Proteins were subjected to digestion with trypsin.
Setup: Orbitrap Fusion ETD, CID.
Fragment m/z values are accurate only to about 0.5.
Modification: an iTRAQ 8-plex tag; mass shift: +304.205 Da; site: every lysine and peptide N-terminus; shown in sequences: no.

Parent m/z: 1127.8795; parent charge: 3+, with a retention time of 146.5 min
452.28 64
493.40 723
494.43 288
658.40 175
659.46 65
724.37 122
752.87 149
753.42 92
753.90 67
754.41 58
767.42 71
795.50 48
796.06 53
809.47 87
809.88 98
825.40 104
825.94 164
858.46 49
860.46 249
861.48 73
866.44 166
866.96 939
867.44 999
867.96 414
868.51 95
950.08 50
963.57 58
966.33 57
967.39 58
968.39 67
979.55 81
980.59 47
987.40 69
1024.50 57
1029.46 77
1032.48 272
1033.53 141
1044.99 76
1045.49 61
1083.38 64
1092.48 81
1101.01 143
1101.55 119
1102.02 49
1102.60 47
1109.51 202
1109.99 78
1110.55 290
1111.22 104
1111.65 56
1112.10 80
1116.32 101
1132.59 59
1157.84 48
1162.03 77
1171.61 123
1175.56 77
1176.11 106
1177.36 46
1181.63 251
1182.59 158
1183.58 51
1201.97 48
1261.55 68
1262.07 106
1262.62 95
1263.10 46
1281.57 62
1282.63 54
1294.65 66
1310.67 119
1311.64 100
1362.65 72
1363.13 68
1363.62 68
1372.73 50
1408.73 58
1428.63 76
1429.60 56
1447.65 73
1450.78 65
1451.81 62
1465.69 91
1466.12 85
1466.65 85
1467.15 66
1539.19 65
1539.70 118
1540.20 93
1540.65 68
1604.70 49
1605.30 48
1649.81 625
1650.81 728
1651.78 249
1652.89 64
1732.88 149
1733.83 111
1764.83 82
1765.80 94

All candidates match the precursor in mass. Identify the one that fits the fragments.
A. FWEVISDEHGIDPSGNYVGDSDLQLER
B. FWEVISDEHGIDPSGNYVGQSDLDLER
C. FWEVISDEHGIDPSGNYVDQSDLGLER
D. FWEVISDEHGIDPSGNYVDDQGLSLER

FWEVISDEHGIDPSGNYVGDSDLQLER, listed as A. b and y ions with a match: 32 for A, 29 for B, 28 for C and 28 for D.

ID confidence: 99%
Fragment annotation:
b1: 452.28
y5: 658.40
y5 iso1: 659.46
b9++ or y13-H2O++: 724.37
b10++: 752.87
b3: 767.42
b11++: 809.88
y15++: 825.40
y7: 860.46
y7 iso1: 861.48
b4: 866.44
b12++: 866.96
b5: 979.55
b5 iso1: 980.59
b15++: 987.40
y9: 1032.48
y9 iso1: 1033.53
y20-NH3++ or y20-H2O++: 1092.48
y20++: 1101.01
b18++: 1175.56
b7: 1181.63
b7 iso1: 1182.59
y22++: 1201.97
b20++: 1262.07
y11: 1294.65
b8: 1310.67
b8 iso1: 1311.64
b22++: 1362.65
y25++: 1372.73
y12: 1408.73
y26++: 1466.12
b25++: 1539.70
y15: 1649.81
y15 iso1: 1650.81
b12: 1732.88
b12 iso1: 1733.83
y16: 1764.83
y16 iso1: 1765.80